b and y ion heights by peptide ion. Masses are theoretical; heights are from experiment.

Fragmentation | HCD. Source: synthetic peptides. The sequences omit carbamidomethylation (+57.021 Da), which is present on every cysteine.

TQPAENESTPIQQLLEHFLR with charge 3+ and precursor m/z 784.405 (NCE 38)
175.119 (0.26) y1
230.114 (0.59) b2
288.203 (0.10) y2
435.271 (0.19) y3
572.330 (0.70) y4
697.401 (0.19) y11^2
701.373 (0.41) y5
814.457 (0.54) y6
927.541 (0.40) y7
1055.600 (0.53) y8
1183.658 (0.55) y9
1296.742 (0.07) y10
1393.795 (1.00) y11
1581.875 (0.16) y13

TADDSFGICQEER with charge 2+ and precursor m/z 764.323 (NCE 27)
173.092 (0.23) b2
175.119 (0.07) y1
288.119 (0.14) b3
304.162 (0.10) y2
403.146 (0.13) b4
433.204 (0.07) y3
490.178 (0.11) b5
519.737 (0.04) y8^2
561.263 (0.12) y4
637.246 (0.05) b6
678.280 (0.03) y11^2
694.268 (0.07) b7
721.293 (0.70) y5
807.352 (0.08) b8
834.377 (0.17) y6
891.399 (1.00) y7
967.383 (0.01) b9
1038.467 (0.45) y8
1125.499 (0.25) y9
1224.484 (0.01) b11
1240.526 (0.13) y10
1355.553 (0.18) y11

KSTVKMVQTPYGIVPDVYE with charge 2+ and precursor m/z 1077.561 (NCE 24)
311.124 (0.04) y2
416.250 (0.04) b4
544.345 (0.03) b5
622.272 (1.00) y5
675.386 (0.04) b6
717.395 (0.10) b13^2
721.340 (0.19) y6
766.929 (0.22) b14^2
774.454 (0.07) b7
872.969 (0.27) b16^2
902.513 (0.09) b8
922.503 (0.41) b17^2
1003.560 (0.56) b9
1004.035 (0.60) b18^2
1151.562 (0.13) y10
1433.782 (0.08) b13
1532.850 (0.15) b14

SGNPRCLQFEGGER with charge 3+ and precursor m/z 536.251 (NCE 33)
145.061 (0.13) b2
175.119 (0.16) y1
259.104 (0.08) b3
361.183 (0.03) y3
393.190 (0.08) b7^2
418.204 (0.57) y4
457.219 (0.07) b8^2
468.233 (0.12) y8^2
530.753 (0.02) b9^2
547.247 (0.45) y5
548.248 (0.08) y9^2
626.299 (0.05) y10^2
672.288 (0.05) b6
674.825 (1.00) y11^2
694.315 (0.69) y6
731.846 (0.22) y12^2
760.357 (0.10) y13^2
785.372 (0.16) b7
822.374 (0.10) y7
913.431 (0.19) b8
1060.499 (0.03) b9

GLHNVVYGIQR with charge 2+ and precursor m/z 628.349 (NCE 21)
175.119 (0.04) y1
303.178 (0.04) y2
308.172 (0.26) b3
416.262 (0.02) y3
422.215 (0.14) b4
473.283 (0.15) y4
521.283 (0.34) b5
543.296 (1.00) y9^2
620.352 (0.35) b6
636.346 (0.25) y5
735.415 (0.44) y6
783.415 (0.08) b7
834.483 (0.18) y7
948.526 (0.35) y8
953.520 (0.04) b9
1081.579 (0.03) b10

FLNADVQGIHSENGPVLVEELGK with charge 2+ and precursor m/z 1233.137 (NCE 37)
147.113 (0.34) y1
204.134 (1.00) y2
261.160 (0.43) b2
317.218 (0.82) y3
375.203 (0.56) b3
446.261 (0.44) y4
561.267 (0.39) b5
575.304 (0.51) y5
660.335 (0.22) b6
674.372 (0.42) y6
787.456 (0.33) y7
790.379 (0.17) b15^2
845.415 (0.18) b8
958.499 (0.17) b9
983.577 (0.16) y9
1040.599 (0.28) y10
1095.558 (0.27) b10
1182.590 (0.15) b11
1311.633 (0.16) b12
1370.716 (0.29) y13
1425.676 (0.18) b13
1482.697 (0.22) b14
1507.775 (0.48) y14
1677.881 (0.22) y16

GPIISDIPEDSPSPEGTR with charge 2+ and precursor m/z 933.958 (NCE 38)
155.081 (0.42) b2
175.119 (0.07) y1
268.166 (0.44) b3
276.167 (0.01) y2
333.188 (0.17) y3
381.250 (0.09) b4
468.282 (0.03) b5
559.283 (0.08) y5
583.309 (0.08) b6
586.265 (0.04) y11^2
646.315 (0.02) y6
696.393 (0.02) b7
743.368 (0.15) y7
800.378 (0.03) y15^2
830.400 (0.73) y8
945.427 (0.11) y9
1074.470 (0.05) y10
1171.523 (1.00) y11
1284.607 (0.16) y12
1399.634 (0.06) y13
1486.666 (0.13) y14
1599.750 (0.03) y15